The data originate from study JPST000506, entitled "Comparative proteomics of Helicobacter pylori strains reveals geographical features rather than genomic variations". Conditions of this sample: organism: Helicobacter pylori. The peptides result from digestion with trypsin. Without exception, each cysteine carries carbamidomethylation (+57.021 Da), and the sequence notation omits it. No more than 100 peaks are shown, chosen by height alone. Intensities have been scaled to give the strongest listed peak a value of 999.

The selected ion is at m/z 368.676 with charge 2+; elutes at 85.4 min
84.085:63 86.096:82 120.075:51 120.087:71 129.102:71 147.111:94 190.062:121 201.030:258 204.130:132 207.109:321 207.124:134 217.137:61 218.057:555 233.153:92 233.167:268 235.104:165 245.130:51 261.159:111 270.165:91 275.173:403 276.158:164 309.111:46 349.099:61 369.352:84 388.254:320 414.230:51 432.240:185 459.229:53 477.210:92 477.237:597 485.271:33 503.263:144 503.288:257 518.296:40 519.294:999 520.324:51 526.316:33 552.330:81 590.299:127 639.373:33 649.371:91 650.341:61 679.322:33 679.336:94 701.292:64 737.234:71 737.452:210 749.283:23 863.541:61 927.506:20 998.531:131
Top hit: GCMIAGK
Confidence: 99%
Elemental formula: C29H53N9O9S2; Explained intensity: 38%; Bonds covered: 6 of 6; Protein match: Acyl-[acyl-carrier-protein]--UDP-N-acetylglucosamine O-acyltransferase (lpxA, O25927); Location: 164-170; Taxon: Helicobacter pylori; Residues whose order the peaks leave open: none
Ion assignments: y_5 519.294, b_2 218.057, y_3 275.173, y_4 388.254, y_2 204.130, a_2 190.062, y_1 147.111, imm(L/I) 86.096, y_1-H2O 129.102, b_3 349.099, y_6 679.322